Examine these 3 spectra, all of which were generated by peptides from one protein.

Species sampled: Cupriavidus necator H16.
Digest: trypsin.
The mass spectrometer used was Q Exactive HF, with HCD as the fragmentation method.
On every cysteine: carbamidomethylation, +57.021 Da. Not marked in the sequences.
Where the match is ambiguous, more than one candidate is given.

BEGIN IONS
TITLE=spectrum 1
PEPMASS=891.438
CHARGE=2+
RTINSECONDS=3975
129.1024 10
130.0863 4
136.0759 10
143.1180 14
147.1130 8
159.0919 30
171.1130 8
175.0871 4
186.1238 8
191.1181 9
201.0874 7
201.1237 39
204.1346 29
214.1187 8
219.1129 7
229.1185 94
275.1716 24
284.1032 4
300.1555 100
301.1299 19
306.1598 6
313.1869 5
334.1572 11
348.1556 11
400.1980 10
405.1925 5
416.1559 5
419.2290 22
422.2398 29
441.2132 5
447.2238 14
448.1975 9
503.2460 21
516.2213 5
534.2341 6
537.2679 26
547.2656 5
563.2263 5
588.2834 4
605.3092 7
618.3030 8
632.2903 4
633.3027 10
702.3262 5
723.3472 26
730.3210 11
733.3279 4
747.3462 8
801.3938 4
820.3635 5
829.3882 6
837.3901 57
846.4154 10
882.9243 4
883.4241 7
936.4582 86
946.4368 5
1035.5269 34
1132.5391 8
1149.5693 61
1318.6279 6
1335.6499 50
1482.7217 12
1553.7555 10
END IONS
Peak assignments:
ion	m/z
y1	147.1130
y2	204.1346
y3	275.1716
y4	422.2398
y5	537.2679
y6	723.3472
y7	837.3901
y8	936.4582
y9	1035.5269
y10	1149.5693
y11	1335.6499
y12	1482.7217
y13	1553.7555
b2	229.1185
b3	300.1555
b4	447.2238
b5	633.3027
b6	747.3462
b7	846.4154
y1-H2O	129.1024
y1-NH3	130.0863
y2-H2O	186.1238
y7-NH3	820.3635
y10-NH3	1132.5391
y11-NH3	1318.6279
b6-NH3	730.3210
b7-NH3	829.3882
a2	201.1237
a4	419.2290
a5	605.3092
prec-NH3++	882.9243
AF-CO internal	191.1181
EA internal	201.0874
NV internal	214.1187
AF internal	219.1129
WN internal	301.1299
FW-CO internal	306.1598
NVV internal	313.1869
FW internal	334.1572
EAF internal	348.1556
WNV internal	400.1980
AFW internal	405.1925
NWD internal	416.1559
FWN internal	448.1975
EAFW internal	534.2341
FWNV internal	547.2656
NWDF internal	563.2263
imm. W	159.0919
prec-NH3++ iso1	883.4241
Assignment: VEAFWNVVNWDFAGK
Estimated confidence: 0.99

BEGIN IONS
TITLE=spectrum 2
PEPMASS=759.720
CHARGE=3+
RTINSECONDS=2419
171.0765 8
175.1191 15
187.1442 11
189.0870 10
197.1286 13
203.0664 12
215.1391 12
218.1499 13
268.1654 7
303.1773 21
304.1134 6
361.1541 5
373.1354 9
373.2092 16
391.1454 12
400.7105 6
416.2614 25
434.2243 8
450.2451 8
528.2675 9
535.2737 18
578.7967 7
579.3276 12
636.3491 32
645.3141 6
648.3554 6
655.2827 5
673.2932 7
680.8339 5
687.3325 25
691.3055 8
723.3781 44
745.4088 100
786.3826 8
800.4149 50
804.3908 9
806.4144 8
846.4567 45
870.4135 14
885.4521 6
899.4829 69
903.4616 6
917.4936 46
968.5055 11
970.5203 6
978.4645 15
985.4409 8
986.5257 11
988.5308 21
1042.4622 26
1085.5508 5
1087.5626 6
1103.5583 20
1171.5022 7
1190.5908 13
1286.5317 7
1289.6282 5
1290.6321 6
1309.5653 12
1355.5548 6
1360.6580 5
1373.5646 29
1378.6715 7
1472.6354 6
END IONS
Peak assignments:
ion	m/z
y2	218.1499
y4	434.2243
y5	535.2737
y6	648.3554
y7	745.4088
y7++	373.2092
y8	846.4567
y9	917.4936
y10	988.5308
y11	1103.5583
y12	1190.5908
y14	1378.6715
b7	687.3325
b8	800.4149
b8++	400.7105
b9	899.4829
b9++	450.2451
b11	1087.5626
b13	1289.6282
b13++	645.3141
b14	1360.6580
b14++	680.8339
y10-H2O	970.5203
y11-H2O	1085.5508
b10-H2O	968.5055
b12-H2O++	578.7967
ST-H2O internal	171.0765
LT-CO internal	187.1442
ST internal	189.0870
LT-H2O internal	197.1286
SN[Deamidated] internal	203.0664
LT internal	215.1391
TSN[Deamidated] internal	304.1134
STSN[Deamidated] internal	391.1454
PLTTD internal	528.2675
b13 iso1	1290.6321
Assignment: KADGSLDLVSTSN[Deamidated]AATPLTTDAK
Estimated confidence: 0.99

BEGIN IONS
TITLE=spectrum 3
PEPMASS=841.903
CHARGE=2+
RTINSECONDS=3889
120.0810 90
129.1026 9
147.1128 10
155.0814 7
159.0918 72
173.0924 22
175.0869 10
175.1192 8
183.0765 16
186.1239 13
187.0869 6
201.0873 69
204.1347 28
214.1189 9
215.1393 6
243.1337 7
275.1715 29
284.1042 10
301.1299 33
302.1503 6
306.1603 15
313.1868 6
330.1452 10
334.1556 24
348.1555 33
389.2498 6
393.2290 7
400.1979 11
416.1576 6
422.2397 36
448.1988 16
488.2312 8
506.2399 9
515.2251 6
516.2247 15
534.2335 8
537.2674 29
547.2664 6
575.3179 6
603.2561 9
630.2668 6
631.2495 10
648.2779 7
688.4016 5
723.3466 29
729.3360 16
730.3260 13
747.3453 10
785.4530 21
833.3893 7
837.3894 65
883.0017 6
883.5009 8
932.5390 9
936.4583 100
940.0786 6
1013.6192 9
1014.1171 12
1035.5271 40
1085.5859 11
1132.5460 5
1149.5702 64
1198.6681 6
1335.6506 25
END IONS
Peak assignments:
ion	m/z
y1	147.1128
y2	204.1347
y3	275.1715
y4	422.2397
y5	537.2674
y6	723.3466
y7	837.3894
y8	936.4583
y9	1035.5271
y10	1149.5702
y11	1335.6506
b2	201.0873
b3	348.1555
b4	534.2335
b5	648.2779
b6	747.3453
y1-H2O	129.1026
y2-H2O	186.1239
y10-NH3	1132.5460
b2-H2O	183.0765
b3-H2O	330.1452
b4-H2O	516.2247
b5-H2O	630.2668
b5-NH3	631.2495
b6-H2O	729.3360
b6-NH3	730.3260
a2	173.0924
a4	506.2399
prec-NH3++	833.3893
NV internal	214.1189
WN internal	301.1299
FW-CO internal	306.1603
NVV internal	313.1868
FW internal	334.1556
WNV internal	400.1979
NWD internal	416.1576
FWN internal	448.1988
VNWD internal	515.2251
FWNV internal	547.2664
imm. F	120.0810
imm. W	159.0918
Assignment: EAFWNVVNWDFAGK
Estimated confidence: 0.99

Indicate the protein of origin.
Superoxide dismutase (sodA, Q0KE13).

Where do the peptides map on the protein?
KADGSLDLVSTSNAATPLTTDAK (129-151), VEAFWNVVNWDFAGK (175-189), EAFWNVVNWDFAGK (176-189).

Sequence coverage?
The protein has 193 residues and they cover 38 of them (20%).